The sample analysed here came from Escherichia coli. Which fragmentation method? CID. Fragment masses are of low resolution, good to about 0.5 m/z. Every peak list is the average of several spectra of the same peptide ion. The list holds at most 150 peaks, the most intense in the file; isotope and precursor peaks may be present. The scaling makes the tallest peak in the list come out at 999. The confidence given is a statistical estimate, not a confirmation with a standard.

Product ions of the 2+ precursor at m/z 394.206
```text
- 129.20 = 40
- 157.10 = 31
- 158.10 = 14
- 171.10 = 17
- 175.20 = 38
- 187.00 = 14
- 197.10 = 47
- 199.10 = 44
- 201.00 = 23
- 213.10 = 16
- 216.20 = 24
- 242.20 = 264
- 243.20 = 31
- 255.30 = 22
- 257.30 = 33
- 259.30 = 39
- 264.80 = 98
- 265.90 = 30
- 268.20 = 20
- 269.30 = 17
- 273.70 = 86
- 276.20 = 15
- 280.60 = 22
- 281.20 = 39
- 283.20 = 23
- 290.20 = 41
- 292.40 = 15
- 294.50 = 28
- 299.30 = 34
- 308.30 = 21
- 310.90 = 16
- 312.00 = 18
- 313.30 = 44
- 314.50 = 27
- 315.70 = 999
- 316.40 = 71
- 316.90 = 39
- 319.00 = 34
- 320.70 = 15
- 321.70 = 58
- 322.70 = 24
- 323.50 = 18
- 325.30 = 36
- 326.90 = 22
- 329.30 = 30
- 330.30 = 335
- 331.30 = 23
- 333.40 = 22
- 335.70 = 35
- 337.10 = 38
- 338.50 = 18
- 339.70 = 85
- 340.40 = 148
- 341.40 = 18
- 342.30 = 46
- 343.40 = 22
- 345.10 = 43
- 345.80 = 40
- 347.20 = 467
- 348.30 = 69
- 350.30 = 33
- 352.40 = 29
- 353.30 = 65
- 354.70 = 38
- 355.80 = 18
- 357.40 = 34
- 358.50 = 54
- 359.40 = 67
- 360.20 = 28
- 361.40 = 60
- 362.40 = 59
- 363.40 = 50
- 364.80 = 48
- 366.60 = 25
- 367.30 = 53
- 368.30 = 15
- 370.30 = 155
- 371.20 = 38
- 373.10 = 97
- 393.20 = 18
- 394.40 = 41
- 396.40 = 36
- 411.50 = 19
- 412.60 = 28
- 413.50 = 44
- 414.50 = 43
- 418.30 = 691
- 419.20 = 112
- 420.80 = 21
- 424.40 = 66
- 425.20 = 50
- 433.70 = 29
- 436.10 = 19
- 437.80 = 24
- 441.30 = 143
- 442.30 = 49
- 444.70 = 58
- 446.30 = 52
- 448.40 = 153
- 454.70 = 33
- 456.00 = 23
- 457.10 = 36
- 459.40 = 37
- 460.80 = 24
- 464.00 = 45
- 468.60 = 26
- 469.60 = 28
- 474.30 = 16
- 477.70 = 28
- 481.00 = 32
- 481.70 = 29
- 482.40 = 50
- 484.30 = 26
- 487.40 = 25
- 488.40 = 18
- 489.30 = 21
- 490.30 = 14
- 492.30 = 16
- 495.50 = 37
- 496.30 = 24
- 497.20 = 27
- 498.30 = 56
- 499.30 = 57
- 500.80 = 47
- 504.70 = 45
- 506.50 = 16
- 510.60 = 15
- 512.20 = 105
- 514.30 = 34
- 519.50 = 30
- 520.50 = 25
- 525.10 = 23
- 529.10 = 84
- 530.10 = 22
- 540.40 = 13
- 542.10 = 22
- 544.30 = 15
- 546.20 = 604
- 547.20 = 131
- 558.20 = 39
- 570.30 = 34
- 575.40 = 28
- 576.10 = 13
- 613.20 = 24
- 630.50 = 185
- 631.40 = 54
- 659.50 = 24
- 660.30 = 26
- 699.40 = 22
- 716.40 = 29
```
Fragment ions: 175.20 y1+ +R, 290.20 y2+ +D, 347.20 y3+ +G, 418.30 y4+ +A, 546.20 y5+ +Q, 273.70 y5++, 330.30 y6++ +L, 716.40 y7+ +G, 129.20 b2+ +AG, 242.20 b3+ +L, 370.30 b4+ +Q, 441.30 b5+ +A, 498.30 b6+ +G, 264.80 y5-H2O++, 371.20 b4+ iso1, 419.20 y4+ iso1, 442.30 b5+ iso1, 547.20 y5+ iso1
Proposed peptide: AGLQAGDR
Assignment confidence: 0.99
Matched intensity: 37%
Bonds covered: 7 of 7
Organism: Escherichia coli